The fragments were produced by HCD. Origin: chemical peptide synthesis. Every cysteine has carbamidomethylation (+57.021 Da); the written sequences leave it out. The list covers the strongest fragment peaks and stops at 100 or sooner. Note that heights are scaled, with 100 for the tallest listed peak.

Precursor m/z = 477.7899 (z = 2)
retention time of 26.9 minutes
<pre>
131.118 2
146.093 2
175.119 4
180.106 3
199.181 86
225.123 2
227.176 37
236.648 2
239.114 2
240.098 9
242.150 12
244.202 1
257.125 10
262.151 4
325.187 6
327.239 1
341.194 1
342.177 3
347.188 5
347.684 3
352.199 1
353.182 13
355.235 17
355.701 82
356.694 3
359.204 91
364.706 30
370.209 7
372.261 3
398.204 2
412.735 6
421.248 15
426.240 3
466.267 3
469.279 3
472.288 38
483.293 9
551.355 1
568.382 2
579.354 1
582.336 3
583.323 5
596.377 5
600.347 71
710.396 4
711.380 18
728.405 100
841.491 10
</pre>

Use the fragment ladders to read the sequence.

Precursor m/z 477.7899, charge 2+, neutral mass 953.565 Da.

The y series is read from the C-terminus and starts from water plus a proton (19.018):
y1 175.119: +156.101 = R
y2 262.151: +87.032 = S
y3 359.204: +97.053 = P
y4 472.288: +113.084 = L/I
y5 600.347: +128.059 = Q
y6 728.405: +128.058 = Q
y7 841.491: +113.086 = L/I
Spacing between the final y ion and MH+: 113.08 = L/I

With a proton (1.007) as the starting point, the b ladder from the N-terminus reads:
b2 227.176: +226.169 = a mass that would fit L/I + L/I
b3 355.235: +128.059 = Q
b4 483.293: +128.058 = Q
b5 596.377: +113.084 = L/I
Between the last b ion and the whole peptide (MH+ - H2O): 340.18 = a gap (residues unknown)

The matching sequence is LLQQLPSR, which has a calculated mass of 953.566 Da. Telling L from I takes more than these masses.

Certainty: 99%
Annotation: 175.119 is y_1; 262.151 is y_2; 359.204 is y_3; 472.288 is y_4; 236.648 is y_4^2+; 600.347 is y_5; 728.405 is y_6; 364.706 is y_6^2+; 841.491 is y_7; 421.248 is y_7^2+; 227.176 is b_2; 355.235 is b_3; 483.293 is b_4; 596.377 is b_5; 341.194 is y_3-H2O; 342.177 is y_3-NH3; 582.336 is y_5-H2O; 583.323 is y_5-NH3; 710.396 is y_6-H2O; 711.380 is y_6-NH3; 355.701 is y_6-H2O^2+; 412.735 is y_7-NH3^2+; 466.267 is b_4-NH3; 579.354 is b_5-NH3; 199.181 is a_2; 327.239 is a_3; 568.382 is a_5; 469.279 is parent-NH3^2+; 242.150 is internal-LQ; 257.125 is internal-QQ; 370.209 is internal-LQQ